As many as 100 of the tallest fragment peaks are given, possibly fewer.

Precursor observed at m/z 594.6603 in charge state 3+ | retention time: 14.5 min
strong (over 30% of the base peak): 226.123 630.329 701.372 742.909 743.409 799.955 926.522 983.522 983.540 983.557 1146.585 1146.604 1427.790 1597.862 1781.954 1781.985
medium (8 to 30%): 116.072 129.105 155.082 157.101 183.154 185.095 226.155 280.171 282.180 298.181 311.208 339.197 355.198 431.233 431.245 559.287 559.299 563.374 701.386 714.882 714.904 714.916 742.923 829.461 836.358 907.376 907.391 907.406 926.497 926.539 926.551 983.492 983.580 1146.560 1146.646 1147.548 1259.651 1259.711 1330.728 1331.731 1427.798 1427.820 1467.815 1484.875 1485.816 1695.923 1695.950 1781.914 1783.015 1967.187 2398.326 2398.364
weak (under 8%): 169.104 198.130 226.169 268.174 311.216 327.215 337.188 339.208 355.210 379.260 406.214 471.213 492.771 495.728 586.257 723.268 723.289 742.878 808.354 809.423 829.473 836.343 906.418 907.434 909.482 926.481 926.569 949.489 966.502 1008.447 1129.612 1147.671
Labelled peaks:
157.101  a2
185.095  b2
226.123  internal-GPA
280.171  b3-H2O
282.180  internal-PAL
298.181  b3
337.188  b4-H2O
339.208  internal-LGPA
355.198  b4
431.233  y4
559.299  y5
630.329  y6
701.372  y7
742.909  y15²⁺
743.409  y15²⁺ isotope
829.461  y8
909.482  y9-NH3
926.522  y9
966.502  y10-NH3
983.540  y10
1129.612  y11-NH3
1146.604  y11
1259.711  y12
1330.728  y13
1331.731  y13 isotope
1427.790  y14
1467.815  y15-NH3
1597.862  y16
1781.985  precursor
1783.015  precursor isotope
Putative peptide: SPLGPALYGPKAAQGAQR (prob. 99%)
Theoretical neutral mass: 1780.9584 Da; Precursor error: +0.4 ppm; Intensity explained: 47%; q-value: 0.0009; From protein: Proline-rich transmembrane protein 3 (PRRT3, Q5FWE3); Species: Homo sapiens; Observed mass: 1780.959 Da; Stretches of unproven order: S1-P2, G15-R18

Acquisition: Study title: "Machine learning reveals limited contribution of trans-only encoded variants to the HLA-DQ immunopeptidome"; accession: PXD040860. organism=Homo sapiens. Experimental condition: run type: fraction series; strain: IHW09100; material: HLA-homozygous B lymphoblastoid cells; medium: RPMI with 15% fetal bovine serum and sodium pyruvate; extract: HLA-DQ-bound peptides (SPVL3 antibody affinity eluate); fraction: RP-HPLC fraction 19. No enzymatic digestion preceded the measurement of these peptides. Instrument for these spectra: TripleTOF 5600.